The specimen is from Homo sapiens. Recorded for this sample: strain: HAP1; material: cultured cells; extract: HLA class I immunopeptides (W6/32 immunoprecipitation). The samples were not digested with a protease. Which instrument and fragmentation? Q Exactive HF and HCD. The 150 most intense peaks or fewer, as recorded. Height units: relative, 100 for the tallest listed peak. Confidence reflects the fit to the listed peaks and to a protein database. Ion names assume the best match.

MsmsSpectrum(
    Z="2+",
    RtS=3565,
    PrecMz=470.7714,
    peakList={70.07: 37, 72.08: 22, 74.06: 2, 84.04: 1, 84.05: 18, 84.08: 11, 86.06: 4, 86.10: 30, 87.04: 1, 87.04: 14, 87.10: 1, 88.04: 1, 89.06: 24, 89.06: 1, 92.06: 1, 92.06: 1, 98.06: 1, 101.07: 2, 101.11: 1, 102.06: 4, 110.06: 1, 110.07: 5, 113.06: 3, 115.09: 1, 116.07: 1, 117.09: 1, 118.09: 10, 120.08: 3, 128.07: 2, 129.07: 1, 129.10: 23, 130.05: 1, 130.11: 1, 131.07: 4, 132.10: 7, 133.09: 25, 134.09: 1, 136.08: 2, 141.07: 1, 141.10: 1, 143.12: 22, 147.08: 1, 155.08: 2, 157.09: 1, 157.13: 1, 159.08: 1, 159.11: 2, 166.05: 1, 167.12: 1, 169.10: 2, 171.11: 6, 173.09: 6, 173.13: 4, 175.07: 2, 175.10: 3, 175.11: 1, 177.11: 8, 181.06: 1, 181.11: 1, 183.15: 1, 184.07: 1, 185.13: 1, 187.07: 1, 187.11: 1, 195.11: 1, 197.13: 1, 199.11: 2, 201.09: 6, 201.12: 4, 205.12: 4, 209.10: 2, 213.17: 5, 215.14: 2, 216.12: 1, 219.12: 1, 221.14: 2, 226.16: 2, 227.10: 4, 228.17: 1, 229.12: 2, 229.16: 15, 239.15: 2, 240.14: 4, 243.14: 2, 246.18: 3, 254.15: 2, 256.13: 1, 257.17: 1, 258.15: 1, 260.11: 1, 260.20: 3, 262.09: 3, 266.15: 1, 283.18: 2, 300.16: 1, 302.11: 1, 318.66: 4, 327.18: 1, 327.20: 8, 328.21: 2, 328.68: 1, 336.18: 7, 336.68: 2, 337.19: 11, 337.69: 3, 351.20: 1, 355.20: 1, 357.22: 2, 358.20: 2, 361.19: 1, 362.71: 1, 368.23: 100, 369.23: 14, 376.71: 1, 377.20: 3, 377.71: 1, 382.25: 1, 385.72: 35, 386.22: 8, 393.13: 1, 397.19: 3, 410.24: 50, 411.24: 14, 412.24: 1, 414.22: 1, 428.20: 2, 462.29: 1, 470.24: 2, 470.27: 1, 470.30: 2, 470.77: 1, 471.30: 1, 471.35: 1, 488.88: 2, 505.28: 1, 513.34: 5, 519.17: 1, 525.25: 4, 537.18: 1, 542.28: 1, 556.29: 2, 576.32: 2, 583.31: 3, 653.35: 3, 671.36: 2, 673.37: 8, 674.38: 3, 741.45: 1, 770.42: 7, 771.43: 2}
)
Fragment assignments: [(118.09, "y1 +V"), (246.18, "y2 +K"), (505.28, "y4 +MQ"), (576.32, "y5 +A"), (673.37, "y6 +P"), (337.19, "y6(2+)"), (770.42, "y7 +P"), (385.72, "y7(2+)"), (171.11, "b2 +GL"), (228.17, "y2-H2O"), (229.16, "y2-NH3"), (357.22, "y3-NH3"), (328.68, "y6-NH3(2+)"), (377.20, "y7-NH3(2+)"), (143.12, "a2"), (266.15, "PPA internal"), (397.19, "PPAM internal"), (428.20, "PAMQ internal"), (525.25, "PPAMQ internal"), (556.29, "PAMQK internal"), (653.35, "PPAMQK internal"), (70.07, "immonium P"), (72.08, "immonium V"), (84.05, "immonium Q-NH3"), (84.08, "immonium K-NH3"), (86.10, "immonium L/I"), (101.07, "immonium Q"), (101.11, "immonium K"), (87.10, "immonium L/I+i"), (337.69, "y6(2+)+i"), (377.71, "y7-NH3(2+)+i"), (386.22, "y7(2+)+i"), (674.38, "y6+i"), (771.43, "y7+i")]
Top hit: GLPPAMQKV (almost certain, 99%)
Formula: C42H73N11O11S
Monoisotopic mass: 939.5212 Da
Share of listed intensity explained: 37%
Backbone bonds with an ion: 6 of 8
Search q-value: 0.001
Taxon: Homo sapiens
Measured neutral mass: 939.528 Da